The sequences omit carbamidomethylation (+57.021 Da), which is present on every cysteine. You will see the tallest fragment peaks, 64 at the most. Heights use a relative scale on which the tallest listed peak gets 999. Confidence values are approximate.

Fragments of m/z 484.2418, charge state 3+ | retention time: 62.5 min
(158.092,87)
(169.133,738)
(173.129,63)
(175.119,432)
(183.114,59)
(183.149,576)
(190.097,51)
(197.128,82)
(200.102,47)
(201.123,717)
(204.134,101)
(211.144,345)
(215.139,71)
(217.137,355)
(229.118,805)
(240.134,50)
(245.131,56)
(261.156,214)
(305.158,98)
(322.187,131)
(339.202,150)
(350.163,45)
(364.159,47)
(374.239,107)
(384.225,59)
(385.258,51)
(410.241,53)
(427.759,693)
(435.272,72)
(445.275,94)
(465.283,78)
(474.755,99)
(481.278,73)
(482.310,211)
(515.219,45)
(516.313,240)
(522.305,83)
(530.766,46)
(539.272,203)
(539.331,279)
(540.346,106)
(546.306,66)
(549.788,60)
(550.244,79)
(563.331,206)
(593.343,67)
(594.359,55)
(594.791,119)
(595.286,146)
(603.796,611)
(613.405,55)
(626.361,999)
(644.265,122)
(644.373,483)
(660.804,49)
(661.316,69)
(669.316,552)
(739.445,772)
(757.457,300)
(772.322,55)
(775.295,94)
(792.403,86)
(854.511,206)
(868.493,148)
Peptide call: LMEERNDQIFR
How sure: very strong
Mods: none | Chemical formula: C61H99N19O20S | Monoisotopic mass: 1449.7034 Da | Precursor error: +0.1 ppm | Backbone bonds with an ion: 9 of 10 | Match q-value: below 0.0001 | Protein match: Peptidase, M23/M37 family (SPO2230, Q5LR99) | Location: 272-282 | Organism: Ruegeria pomeroyi
Marked peaks:
* 175.119 = y1
* 322.187 = y2
* 435.272 = y3
* 563.331 = y4
* 792.403 = y6
* 474.755 = y7^2
* 539.272 = y8^2
* 603.796 = y9^2
* 669.316 = y10^2
* 245.131 = b2
* 158.092 = y1-17
* 305.158 = y2-17
* 546.306 = y4-17
* 530.766 = y8-17^2
* 594.791 = y9-18^2
* 595.286 = y9-17^2
* 660.804 = y10-17^2
* 217.137 = a2
* 515.219 = int(ERND)
Likely interfering peptide: IPIQAAIGGK (2+), giving y2 204.134, b2 211.144, y3 261.156, y4 374.239, y5 445.275, y6 516.313, b6 594.359, y7 644.373, y8 757.457, y9 854.511

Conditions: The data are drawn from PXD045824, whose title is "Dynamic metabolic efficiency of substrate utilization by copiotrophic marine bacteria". The study's record names Alteromonas macleodii and Ruegeria pomeroyi DSS-3. Digestion: trypsin. Data were collected on Orbitrap Fusion.